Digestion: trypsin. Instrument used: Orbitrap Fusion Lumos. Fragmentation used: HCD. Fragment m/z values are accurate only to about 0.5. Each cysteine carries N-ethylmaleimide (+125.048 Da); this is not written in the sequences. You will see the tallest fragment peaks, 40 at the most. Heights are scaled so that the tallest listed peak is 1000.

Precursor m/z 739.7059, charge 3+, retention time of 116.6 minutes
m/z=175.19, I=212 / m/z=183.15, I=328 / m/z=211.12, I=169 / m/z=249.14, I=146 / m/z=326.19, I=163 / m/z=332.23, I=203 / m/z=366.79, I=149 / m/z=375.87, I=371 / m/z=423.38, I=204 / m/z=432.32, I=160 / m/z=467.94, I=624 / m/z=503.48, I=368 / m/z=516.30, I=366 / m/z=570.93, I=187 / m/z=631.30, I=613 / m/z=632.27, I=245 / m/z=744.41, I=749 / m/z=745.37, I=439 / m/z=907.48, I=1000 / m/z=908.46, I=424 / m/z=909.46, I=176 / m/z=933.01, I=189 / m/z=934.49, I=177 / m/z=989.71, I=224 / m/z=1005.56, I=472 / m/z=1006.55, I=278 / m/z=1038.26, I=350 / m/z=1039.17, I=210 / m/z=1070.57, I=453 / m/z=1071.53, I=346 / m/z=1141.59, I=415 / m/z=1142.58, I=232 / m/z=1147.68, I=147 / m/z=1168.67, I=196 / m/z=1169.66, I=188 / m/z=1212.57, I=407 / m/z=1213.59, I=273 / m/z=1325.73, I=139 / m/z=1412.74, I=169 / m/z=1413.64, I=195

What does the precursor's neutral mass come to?
2216.096 Da; that is (m/z − 1.00728) times 3.

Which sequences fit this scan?
1) AAPLDSIHSLAAYYIDCIR, 99%

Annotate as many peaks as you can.
175.19 (y1); 516.30 (y3); 631.30 (y4); 744.41 (y5); 907.48 (y6); 1070.57 (y7); 1141.59 (y8); 1212.57 (y9); 1325.73 (y10); 1412.74 (y11); 933.01 (y15(2+)); 989.71 (y16(2+)); 1038.26 (y17(2+)); 1005.56 (b10); 503.48 (b10(2+)); 1147.68 (b12); 632.27 (y4+i); 745.37 (y5+i); 908.46 (y6+i); 1006.55 (b10+i); 1071.53 (y7+i); 1142.58 (y8+i); 1213.59 (y9+i)

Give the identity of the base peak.
Assignment for m/z 907.48: y6, i.e. the last 6 residues (YIDCIR), charge 1+.

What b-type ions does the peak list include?
b10 and b12.